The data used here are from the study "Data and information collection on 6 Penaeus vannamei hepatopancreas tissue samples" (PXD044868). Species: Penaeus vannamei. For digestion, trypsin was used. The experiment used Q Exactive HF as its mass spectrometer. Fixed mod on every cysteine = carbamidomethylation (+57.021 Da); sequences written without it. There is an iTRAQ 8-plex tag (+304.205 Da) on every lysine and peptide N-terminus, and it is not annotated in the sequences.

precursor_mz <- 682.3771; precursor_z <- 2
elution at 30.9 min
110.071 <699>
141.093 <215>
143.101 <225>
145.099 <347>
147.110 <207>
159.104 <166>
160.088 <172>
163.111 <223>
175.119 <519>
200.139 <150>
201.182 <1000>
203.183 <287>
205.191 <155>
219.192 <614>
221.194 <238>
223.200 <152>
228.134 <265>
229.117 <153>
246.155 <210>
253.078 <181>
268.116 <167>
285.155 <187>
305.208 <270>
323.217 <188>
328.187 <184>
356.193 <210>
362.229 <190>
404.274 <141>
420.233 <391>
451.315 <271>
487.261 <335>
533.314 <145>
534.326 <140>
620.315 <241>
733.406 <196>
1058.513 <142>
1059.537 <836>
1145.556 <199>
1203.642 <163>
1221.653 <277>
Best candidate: GEEILSGAQR (90%)
PTMs: only the fixed ones | Elemental formula: C50[13C]7H98N17[15N]O20 | Intensity explained: 10% | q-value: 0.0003 | Organism: Penaeus vannamei | Observed mass: 1362.740 Da
Annotated peaks:
* 175.12 = y1
* 362.23 = b1
* 620.32 = b3
* 733.41 = b4